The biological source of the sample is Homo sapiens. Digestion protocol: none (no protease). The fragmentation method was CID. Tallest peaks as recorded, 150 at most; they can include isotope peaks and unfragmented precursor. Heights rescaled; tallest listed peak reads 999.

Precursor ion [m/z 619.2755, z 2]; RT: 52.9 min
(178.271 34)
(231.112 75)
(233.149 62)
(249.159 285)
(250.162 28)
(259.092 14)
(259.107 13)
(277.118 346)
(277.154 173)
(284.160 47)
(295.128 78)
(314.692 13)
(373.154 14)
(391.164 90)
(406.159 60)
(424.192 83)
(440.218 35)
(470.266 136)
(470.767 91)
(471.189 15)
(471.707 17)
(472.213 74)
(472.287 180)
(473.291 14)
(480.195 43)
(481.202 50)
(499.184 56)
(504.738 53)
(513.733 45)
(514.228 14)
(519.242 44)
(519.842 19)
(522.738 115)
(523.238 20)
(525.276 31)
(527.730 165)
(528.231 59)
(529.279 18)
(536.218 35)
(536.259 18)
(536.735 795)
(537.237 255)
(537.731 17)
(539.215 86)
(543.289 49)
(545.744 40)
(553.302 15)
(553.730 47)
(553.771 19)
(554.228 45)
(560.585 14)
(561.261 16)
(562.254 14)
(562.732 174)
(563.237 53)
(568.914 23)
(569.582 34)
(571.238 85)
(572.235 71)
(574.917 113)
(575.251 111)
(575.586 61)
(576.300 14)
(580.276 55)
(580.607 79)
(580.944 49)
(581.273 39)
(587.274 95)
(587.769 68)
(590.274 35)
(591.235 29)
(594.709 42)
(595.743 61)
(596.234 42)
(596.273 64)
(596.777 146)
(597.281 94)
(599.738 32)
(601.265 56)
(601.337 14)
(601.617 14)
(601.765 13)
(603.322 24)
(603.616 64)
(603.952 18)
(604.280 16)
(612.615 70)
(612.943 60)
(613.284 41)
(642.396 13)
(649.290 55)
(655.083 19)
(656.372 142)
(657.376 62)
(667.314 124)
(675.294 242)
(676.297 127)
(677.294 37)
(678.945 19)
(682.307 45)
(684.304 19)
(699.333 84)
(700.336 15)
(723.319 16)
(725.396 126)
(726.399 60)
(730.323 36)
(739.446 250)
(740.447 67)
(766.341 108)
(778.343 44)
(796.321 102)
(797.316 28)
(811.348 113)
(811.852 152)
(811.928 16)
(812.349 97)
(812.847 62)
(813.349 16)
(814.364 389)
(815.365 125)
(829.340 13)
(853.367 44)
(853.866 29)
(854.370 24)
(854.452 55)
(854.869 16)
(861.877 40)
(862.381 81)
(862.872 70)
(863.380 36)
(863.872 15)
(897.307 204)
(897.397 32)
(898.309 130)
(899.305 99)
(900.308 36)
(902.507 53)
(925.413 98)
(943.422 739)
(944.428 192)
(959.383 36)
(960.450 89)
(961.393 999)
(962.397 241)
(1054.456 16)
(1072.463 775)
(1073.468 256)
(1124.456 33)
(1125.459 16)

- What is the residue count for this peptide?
  9 residues long.

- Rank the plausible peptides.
  LYM[+15.9949]DKFEEF - very high

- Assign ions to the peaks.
  249.159 = a2, 250.162 = a2 M+1, 259.092 = int EE, 277.118 = y2-H2O, 277.154 = b2, 295.128 = y2, 391.164 = int M[+15.9949]DK, 406.159 = y3-H2O, 424.192 = b3, 472.213 = b7++, 481.202 = y7++, 527.730 = b8-H2O++, 528.231 = b8-H2O++ M+1, 536.735 = b8++, 537.237 = b8++ M+1, 539.215 = b4, 553.730 = y8-H2O++, 554.228 = int YM[+15.9949]DK, 562.732 = y8++, 563.237 = y8++ M+1, 571.238 = y4, 587.274 = precursor-CH4SO++, 667.314 = b5, 682.307 = y5-NH3, 699.333 = y5, 700.336 = y5 M+1, 814.364 = y6, 897.397 = y7-CH4SO, 925.413 = b7-H2O, 943.422 = b7, 944.428 = b7 M+1, 961.393 = y7, 962.397 = y7 M+1, 1054.456 = b8-H2O, 1072.463 = b8, 1073.468 = b8 M+1, 1124.456 = y8, 1125.459 = y8 M+1
Further peaks fit a co-eluting peptide: IYYIDM[+15.9949]QKF, charge 2, m/z 618.80; its peaks: 440.218 = b3, 553.302 = b4, 684.304 = y5, 815.365 = b6, 960.450 = y7